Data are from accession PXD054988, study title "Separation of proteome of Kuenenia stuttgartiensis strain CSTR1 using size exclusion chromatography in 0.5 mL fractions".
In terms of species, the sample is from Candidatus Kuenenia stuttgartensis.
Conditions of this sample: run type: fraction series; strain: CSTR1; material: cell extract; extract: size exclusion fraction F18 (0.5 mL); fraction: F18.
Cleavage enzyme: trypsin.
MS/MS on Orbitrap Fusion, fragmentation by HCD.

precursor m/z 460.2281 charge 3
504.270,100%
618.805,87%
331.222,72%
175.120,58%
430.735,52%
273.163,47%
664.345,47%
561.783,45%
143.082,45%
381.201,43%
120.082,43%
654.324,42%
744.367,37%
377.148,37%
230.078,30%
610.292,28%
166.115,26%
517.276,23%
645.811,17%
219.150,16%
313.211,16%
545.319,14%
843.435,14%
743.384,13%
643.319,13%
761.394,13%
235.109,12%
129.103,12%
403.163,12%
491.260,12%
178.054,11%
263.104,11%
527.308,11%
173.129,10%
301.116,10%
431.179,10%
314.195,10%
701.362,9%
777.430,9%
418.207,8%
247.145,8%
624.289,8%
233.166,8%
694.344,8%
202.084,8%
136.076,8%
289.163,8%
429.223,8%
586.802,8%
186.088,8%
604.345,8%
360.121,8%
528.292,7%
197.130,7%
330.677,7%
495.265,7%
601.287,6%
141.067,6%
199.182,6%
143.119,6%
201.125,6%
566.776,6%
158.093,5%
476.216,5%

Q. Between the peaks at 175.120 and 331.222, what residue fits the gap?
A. A difference of 156.102 is observed; it matches arginine (R), residue mass 156.101.

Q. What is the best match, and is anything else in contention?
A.
1. AANDFVTDVDRR, 99%

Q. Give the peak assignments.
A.
120.082: imm(F)
143.082: b2
158.093: y1-NH3
166.115: y2++
173.129: int. VT-CO
175.120: y1
186.088: int. AN
201.125: int. VT
202.084: int. ND-CO
219.150: int. FV-CO
230.078: int. ND
235.109: int. DF-CO
247.145: int. FV
263.104: int. DF
273.163: y4++
301.116: int. AND
313.211: y2-H2O
314.195: y2-NH3
330.677: y5++
331.222: y2
377.148: int. NDF
381.201: y6++
429.223: y3-NH3
430.735: y7++
431.179: int. TDVD
476.216: int. NDFV
495.265: y8-H2O++
504.270: y8++
527.308: y4-H2O
528.292: y4-NH3
545.319: y4
561.783: y9++
610.292: y10-NH3++
618.805: y10++
643.319: y5-NH3
645.811: y11-NH3++
654.324: y11++
743.384: y6-H2O
744.367: y6-NH3
761.394: y6
843.435: y7-NH3
Apparently also in the isolation window: AAIFVENR (2+, m/z 460.25): y2 289.163, y3 418.207, y4 517.276, y5 664.345, y6 777.430